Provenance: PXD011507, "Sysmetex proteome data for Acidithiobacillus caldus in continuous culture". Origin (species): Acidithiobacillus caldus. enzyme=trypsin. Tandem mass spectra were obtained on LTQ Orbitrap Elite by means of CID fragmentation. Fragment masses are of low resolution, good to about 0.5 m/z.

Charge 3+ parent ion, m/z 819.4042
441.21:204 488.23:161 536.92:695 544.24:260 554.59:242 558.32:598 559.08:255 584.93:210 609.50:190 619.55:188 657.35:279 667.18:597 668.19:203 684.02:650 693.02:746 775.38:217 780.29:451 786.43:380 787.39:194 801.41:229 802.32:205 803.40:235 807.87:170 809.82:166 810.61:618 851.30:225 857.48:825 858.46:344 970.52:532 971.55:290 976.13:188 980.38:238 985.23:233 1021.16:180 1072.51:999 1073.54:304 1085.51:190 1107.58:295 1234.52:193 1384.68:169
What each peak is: 488.23 y4 | 775.38 y7 +STV | 1072.51 y10 +PAE | 536.92 y10(2+) | 441.21 b4 | 584.93 b11(2+) | 1384.68 b13 +SE | 693.02 b13(2+) | 985.23 b19(2+) | 619.55 b12-H2O(2+) | 684.02 b13-H2O(2+) | 976.13 b19-H2O(2+) | 1073.54 y10 iso1
ID: NRGLPIMAEGESEPAESTVAELR (fairly high)
Mods: none | Chemical formula: C102H170N30O38S | Theoretical neutral mass: 2455.2013 Da | Precursor error: -4.3 ppm | Explained intensity: 37% | Species: Acidithiobacillus caldus | Observed mass: 2455.191 Da | Order not shown by the fragments: N1-L4, P5-E11, S12-E13, P14-E16, S17-V19, A20-R23